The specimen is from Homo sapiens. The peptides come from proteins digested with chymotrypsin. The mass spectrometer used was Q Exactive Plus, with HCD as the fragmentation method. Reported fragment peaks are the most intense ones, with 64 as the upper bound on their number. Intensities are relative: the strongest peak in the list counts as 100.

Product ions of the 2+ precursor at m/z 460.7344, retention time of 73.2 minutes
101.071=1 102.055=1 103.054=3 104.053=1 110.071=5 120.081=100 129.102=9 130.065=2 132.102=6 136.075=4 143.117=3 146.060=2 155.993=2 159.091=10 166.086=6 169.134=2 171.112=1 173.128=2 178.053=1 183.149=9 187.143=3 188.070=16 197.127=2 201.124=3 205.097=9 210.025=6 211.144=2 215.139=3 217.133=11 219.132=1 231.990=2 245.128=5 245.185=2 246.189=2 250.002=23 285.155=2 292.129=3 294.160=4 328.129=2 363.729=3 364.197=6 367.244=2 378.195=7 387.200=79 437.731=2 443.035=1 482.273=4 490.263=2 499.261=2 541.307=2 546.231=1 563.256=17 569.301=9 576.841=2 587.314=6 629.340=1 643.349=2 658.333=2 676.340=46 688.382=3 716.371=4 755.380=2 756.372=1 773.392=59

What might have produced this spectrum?
FPIRDSW
ID confidence: 99%

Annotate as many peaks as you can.
y1 = 205.097, y2 = 292.129, y4 = 563.256, y5 = 676.340, y6 = 773.392, y6 2+ = 387.200, b2 = 245.128, b5 = 629.340, b6 = 716.371, y4-NH3 = 546.231, y5-H2O = 658.333, y6-H2O = 755.380, y6-NH3 = 756.372, y6-H2O 2+ = 378.195, a2 = 217.133, a6 = 688.382, internal PI-CO = 183.149, internal PI = 211.144, internal PIR = 367.244, internal PIRD = 482.273, internal PIRDS = 569.301, immonium F = 120.081, immonium W = 159.091